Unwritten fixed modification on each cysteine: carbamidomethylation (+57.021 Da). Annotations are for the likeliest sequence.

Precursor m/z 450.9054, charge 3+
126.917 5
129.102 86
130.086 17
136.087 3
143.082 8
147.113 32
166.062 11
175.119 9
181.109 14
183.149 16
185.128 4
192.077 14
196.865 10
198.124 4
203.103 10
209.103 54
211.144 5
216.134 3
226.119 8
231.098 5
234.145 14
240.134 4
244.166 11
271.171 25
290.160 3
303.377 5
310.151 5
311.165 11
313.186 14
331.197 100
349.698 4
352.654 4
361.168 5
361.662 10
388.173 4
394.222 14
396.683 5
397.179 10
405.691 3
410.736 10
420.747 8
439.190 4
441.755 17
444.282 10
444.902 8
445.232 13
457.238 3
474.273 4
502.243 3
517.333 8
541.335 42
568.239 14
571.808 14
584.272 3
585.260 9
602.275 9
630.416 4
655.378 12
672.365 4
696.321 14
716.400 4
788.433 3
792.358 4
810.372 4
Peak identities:
  147.113 y1
  234.145 y2
  331.197 y3
  444.282 y4
  541.335 y5
  271.171 y5^2+
  655.378 y6
  571.808 y10^2+
  209.103 b2
  310.151 b3
  439.190 b4
  568.239 b5
  810.372 b7
  405.691 b7^2+
  129.102 y1-H2O
  130.086 y1-NH3
  216.134 y2-H2O
  313.186 y3-H2O
  792.358 b7-H2O
  396.683 b7-H2O^2+
  397.179 b7-NH3^2+
  502.243 b9-NH3^2+
  181.109 a2
  444.902 precursor-H2O^3+
  445.232 precursor-NH3^3+
  183.149 internal PL-CO
  203.103 internal TE-CO
  211.144 internal PL
  231.098 internal TE
ID: AHTEEKNPLPSK (99%)
Modified residues: none; Formula: C58H95N17O20; Theoretical neutral mass: 1349.6939 Da; Error: +0.3 ppm; Explained intensity: 68%; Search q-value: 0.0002; Protein match: Thymosin beta-4 (tmsb4, A0A2B4SEM4); Position in protein: 62-73; Taxon: Stylophora pistillata; Stretches of unproven order: A1-H2

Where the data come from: Source species: Stylophora pistillata. Sample conditions: material: whole body tissue; treatment: seawater pCO2 ~940 ppm; time: 62 days; medium: seawater at 28 C; method: Q Exactive HF, label-free. The protein sample was treated with trypsin for digestion. Acquired with HCD fragmentation.